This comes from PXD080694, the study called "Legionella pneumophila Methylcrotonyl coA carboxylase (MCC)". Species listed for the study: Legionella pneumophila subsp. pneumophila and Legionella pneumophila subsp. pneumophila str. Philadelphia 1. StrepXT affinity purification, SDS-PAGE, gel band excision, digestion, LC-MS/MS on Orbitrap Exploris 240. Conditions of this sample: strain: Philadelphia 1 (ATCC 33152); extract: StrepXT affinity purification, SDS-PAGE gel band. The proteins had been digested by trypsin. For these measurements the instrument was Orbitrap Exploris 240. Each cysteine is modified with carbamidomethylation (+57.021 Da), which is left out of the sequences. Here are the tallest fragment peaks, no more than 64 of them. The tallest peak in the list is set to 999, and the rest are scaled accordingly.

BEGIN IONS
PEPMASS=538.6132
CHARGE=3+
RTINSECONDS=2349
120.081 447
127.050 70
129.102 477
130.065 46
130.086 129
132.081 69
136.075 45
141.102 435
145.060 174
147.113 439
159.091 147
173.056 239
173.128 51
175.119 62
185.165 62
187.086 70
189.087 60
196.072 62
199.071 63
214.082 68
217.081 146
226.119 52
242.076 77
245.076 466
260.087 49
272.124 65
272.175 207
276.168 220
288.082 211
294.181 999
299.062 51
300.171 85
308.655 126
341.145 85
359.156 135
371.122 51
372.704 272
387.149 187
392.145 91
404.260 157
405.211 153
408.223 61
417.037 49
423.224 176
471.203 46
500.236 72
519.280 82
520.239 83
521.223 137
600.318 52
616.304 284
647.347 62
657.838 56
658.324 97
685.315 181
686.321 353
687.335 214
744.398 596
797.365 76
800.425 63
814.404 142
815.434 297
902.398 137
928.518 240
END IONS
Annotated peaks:
147.113 → y1 +K
404.260 → y3 +TR
519.280 → y4 +D
647.347 → y5 +Q
744.398 → y6 +P
372.704 → y6²⁺
815.434 → y7 +A
408.223 → y7²⁺
928.518 → y8 +I
600.318 → y11²⁺ +DGV
657.838 → y12²⁺ +D
300.171 → b2 +LW
686.321 → b6
129.102 → y1-H2O
130.086 → y1-NH3
272.175 → a2
272.124 → internal DGV
288.082 → internal DDG
341.145 → internal PQD
387.149 → internal DDGV
159.091 → imm W
Proposed sequence: LWDDGVIAPQDTRK (99%)
Modified residues: none
Molecular formula: C71H112N20O23
Bonds covered: 9 of 13
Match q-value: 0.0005
Protein's organism: Legionella pneumophila
Precursor neutral mass: 1612.818 Da
Order taken from the database: L1-W2, D4-V6, T12-R13